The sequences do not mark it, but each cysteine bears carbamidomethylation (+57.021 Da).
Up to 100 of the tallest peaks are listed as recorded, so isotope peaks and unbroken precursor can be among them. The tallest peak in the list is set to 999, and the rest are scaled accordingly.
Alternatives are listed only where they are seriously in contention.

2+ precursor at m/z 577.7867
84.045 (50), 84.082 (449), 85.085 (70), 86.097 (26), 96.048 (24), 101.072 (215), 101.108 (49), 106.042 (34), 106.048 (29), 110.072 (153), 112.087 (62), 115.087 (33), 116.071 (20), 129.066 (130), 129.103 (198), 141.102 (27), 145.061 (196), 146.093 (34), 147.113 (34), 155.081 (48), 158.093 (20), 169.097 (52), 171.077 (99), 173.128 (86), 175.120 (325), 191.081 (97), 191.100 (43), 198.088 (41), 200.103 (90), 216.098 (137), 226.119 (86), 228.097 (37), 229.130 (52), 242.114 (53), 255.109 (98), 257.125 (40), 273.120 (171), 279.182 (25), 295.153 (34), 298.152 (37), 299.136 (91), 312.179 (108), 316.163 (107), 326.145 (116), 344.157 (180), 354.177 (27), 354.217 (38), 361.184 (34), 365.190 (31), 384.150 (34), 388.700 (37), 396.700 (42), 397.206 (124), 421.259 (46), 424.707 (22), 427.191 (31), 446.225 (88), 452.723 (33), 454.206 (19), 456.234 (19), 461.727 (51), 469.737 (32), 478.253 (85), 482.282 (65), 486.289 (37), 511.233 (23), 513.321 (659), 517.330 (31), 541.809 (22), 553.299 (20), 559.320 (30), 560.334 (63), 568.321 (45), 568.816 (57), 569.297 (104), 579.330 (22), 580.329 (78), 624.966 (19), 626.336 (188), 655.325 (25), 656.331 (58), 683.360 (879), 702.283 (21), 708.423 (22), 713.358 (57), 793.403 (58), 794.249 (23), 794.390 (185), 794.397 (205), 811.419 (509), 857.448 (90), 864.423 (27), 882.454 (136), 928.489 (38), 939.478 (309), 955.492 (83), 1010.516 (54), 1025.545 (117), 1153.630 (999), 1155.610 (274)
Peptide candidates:
* SGAGAQGGSGLHR	0.99
Calculated mass: 1153.5588 Da
Precursor error: +0.0 ppm
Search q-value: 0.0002
Protein match: WXG100 family type VII secretion target (SRIMR7_10650, A0ABY3YY10)
Residues: 478-490
Organism: Streptomyces rimosus
Labelled peaks: {"175.120": "y1 +R", "312.179": "y2 +H", "482.282": "y4 +GL", "626.336": "y6 +GS", "683.360": "y7 +G", "811.419": "y8 +Q", "882.454": "y9 +A", "939.478": "y10 +G", "1010.516": "y11 +A", "145.061": "b2 +SG", "216.098": "b3 +A", "273.120": "b4 +G", "344.157": "b5 +A", "158.093": "y1-NH3", "295.153": "y2-NH3", "793.403": "y8-H2O", "794.390": "y8-NH3", "397.206": "y8-H2O²⁺", "461.727": "y10-NH3²⁺", "198.088": "b3-H2O", "255.109": "b4-H2O", "326.145": "b5-H2O", "454.206": "b6-H2O", "316.163": "a5", "129.066": "internal-GA", "200.103": "internal-AQ", "257.125": "internal-GAQ", "84.045": "Q-NH3 immonium", "86.097": "L/I immonium", "101.072": "Q immonium", "110.072": "H immonium", "112.087": "R-NH3 immonium"}

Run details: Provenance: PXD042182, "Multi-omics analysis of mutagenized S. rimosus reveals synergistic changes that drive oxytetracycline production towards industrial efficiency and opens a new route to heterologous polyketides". Sample origin: Streptomyces rimosus subsp. rimosus. Multi-omics comparison of wild-type Streptomyces rimosus with a classical-mutagenesis oxytetracycline hyperproducer, and a derivative in which the oxytetracycline cluster was deleted, grown in mannitol minimal medium. Label-free proteomes were taken during the oxytetracycline production phase (24 h) in biological triplicates. The runs here are MaxQuant peak-list partitions that each contain spectra from all samples. Conditions of this sample: material: cells. Enzyme used for proteolysis: trypsin. Acquisition instrument: Q Exactive HF. The peak lists were processed by MaxQuant, which moves fragments of known charge to their 1+ m/z.